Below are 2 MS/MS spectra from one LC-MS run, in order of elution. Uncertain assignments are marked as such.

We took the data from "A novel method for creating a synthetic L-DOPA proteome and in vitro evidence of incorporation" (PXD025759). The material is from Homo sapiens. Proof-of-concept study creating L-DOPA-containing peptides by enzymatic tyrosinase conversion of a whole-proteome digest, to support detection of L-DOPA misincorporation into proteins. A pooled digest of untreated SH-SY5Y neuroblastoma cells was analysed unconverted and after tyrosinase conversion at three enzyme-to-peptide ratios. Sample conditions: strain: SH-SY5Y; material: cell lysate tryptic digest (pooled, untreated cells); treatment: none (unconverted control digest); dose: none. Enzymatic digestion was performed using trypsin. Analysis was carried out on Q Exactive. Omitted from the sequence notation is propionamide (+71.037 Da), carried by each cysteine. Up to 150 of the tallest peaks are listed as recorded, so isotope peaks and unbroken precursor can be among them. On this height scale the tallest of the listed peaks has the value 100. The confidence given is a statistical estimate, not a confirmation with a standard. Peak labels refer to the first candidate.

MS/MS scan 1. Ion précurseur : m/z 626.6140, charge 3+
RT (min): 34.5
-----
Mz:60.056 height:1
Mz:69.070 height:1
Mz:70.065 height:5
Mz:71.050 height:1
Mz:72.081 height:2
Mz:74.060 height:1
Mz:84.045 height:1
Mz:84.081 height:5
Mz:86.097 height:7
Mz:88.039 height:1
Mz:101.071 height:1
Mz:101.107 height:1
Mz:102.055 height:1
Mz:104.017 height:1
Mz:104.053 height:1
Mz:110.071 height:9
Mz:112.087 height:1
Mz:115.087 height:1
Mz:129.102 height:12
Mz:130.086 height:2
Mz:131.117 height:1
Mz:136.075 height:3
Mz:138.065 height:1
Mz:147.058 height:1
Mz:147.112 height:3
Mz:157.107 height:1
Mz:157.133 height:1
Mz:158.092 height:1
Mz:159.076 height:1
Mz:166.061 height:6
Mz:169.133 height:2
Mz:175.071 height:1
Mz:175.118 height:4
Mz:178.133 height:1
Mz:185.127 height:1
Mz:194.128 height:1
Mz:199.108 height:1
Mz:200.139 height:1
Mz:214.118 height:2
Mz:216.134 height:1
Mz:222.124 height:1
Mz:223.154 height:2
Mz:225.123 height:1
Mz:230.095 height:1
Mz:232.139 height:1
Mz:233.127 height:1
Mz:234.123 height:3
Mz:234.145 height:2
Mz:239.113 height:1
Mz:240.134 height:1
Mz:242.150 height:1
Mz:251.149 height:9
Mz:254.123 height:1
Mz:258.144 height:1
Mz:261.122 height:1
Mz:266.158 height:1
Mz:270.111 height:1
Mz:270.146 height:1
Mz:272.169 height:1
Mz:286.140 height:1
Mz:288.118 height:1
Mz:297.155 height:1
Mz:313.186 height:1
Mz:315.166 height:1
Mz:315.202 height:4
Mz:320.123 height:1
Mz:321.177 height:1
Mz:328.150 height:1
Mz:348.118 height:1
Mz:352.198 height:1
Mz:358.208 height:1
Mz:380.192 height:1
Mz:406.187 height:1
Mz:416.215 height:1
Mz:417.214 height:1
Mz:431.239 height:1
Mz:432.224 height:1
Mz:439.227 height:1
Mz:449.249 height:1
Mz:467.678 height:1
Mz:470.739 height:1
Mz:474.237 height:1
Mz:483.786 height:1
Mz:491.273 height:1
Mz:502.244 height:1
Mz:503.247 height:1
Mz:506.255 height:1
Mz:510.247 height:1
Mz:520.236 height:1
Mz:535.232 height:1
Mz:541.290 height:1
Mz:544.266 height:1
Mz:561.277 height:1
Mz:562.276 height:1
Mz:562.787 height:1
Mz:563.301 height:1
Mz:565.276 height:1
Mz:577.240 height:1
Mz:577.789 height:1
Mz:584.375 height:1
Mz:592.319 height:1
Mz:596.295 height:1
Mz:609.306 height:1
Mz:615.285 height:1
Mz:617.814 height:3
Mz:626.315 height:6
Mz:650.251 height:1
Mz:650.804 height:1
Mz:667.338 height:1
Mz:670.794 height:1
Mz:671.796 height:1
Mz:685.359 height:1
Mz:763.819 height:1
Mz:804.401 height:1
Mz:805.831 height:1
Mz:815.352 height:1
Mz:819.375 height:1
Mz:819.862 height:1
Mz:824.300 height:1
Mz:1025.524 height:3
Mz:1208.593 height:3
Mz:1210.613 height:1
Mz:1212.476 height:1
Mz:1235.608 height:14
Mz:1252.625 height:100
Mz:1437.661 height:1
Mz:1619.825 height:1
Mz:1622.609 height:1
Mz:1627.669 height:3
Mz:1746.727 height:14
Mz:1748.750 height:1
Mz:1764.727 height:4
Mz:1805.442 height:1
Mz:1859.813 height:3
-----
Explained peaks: no assignments
Interpretation: unidentified

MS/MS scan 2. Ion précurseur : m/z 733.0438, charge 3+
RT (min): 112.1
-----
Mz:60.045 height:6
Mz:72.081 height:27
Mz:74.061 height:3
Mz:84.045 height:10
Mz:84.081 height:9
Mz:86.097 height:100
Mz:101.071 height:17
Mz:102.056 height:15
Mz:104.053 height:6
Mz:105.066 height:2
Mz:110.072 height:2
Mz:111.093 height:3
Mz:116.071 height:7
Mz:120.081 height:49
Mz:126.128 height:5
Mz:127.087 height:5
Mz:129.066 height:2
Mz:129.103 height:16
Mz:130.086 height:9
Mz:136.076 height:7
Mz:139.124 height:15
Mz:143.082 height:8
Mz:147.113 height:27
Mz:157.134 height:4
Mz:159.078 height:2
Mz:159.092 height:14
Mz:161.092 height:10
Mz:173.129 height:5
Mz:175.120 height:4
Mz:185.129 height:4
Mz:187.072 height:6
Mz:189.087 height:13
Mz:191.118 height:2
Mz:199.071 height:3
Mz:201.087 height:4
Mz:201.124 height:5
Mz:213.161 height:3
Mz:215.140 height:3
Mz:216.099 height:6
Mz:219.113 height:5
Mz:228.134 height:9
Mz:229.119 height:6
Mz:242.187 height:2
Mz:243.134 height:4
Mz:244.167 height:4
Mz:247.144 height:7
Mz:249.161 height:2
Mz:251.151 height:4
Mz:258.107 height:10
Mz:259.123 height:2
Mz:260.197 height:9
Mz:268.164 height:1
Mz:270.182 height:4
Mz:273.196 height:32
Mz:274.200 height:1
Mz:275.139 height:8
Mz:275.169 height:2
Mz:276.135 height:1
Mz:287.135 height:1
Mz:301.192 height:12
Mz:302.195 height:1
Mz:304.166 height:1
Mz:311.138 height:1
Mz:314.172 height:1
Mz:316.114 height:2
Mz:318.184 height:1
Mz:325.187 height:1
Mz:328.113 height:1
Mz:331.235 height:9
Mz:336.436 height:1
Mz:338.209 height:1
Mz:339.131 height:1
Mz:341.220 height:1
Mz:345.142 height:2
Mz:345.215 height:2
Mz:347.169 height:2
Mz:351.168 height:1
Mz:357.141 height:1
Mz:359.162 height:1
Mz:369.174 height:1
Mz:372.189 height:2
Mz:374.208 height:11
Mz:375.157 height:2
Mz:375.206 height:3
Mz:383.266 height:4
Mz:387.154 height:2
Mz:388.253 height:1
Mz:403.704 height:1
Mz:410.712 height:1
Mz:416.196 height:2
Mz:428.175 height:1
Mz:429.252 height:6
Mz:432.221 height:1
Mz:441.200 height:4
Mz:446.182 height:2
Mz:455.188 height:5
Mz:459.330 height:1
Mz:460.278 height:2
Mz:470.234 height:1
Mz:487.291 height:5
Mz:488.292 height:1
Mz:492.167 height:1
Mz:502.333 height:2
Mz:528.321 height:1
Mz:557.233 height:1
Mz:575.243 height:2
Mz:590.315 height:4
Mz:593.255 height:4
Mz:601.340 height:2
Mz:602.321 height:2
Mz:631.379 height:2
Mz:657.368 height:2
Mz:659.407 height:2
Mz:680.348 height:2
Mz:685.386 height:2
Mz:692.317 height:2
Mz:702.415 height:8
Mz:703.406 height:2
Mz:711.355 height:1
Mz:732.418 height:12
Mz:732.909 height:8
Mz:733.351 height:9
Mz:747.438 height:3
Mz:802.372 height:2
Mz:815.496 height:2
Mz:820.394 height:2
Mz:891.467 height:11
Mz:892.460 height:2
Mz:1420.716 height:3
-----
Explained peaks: no assignments
Interpretation: unknown